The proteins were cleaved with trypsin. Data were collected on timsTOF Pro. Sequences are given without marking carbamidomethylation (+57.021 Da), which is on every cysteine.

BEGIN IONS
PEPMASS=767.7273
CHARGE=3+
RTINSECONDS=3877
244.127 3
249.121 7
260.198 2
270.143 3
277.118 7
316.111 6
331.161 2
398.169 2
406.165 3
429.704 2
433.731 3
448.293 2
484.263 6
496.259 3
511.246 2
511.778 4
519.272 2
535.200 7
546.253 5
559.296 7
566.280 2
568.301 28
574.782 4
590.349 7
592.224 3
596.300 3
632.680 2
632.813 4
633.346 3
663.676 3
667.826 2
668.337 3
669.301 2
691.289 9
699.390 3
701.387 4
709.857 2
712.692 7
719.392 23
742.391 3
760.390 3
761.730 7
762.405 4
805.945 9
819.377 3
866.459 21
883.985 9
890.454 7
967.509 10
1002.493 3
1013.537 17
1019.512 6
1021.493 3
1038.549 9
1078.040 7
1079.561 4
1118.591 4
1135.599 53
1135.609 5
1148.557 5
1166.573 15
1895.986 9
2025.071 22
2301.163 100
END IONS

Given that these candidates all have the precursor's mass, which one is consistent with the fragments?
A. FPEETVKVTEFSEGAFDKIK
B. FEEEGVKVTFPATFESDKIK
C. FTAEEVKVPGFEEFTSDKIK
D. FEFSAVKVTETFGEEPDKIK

B - FEEEGVKVTFPATFESDKIK. How many b and y ions does each candidate match? 3 for A, 25 for B, 8 for C and 5 for D.

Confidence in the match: very strong
Assignments:
| m/z | ion |
|---|---|
| 260.198 | y2 |
| 590.349 | y5 |
| 719.392 | y6 |
| 866.459 | y7 |
| 433.731 | y7²⁺ |
| 967.509 | y8 |
| 484.263 | y8²⁺ |
| 1038.549 | y9 |
| 1135.599 | y10 |
| 568.301 | y10²⁺ |
| 805.945 | y14²⁺ |
| 883.985 | y16²⁺ |
| 1895.986 | y17 |
| 2025.071 | y18 |
| 277.118 | b2 |
| 406.165 | b3 |
| 535.200 | b4 |
| 592.224 | b5 |
| 691.289 | b6 |
| 819.377 | b7 |
| 1019.512 | b9 |
| 1166.573 | b10 |
| 667.826 | b12²⁺ |
| 1021.493 | b18²⁺ |
| 1078.040 | b19²⁺ |
| 701.387 | y6-H2O |
| 1118.591 | y10-NH3 |
| 559.296 | y10-H2O²⁺ |
| 1002.493 | b9-NH3 |
| 1148.557 | b10-H2O |
| 574.782 | b10-H2O²⁺ |
| 709.857 | b13-NH3²⁺ |
| 249.121 | a2 |
| 761.730 | precursor-H2O³⁺ |
| 2301.163 | precursor |
| 244.127 | int(DK) |
| 270.143 | int(PAT) |
| 316.111 | int(EEG) |
| 331.161 | int(SDK) |
| 546.253 | int(PATFE) |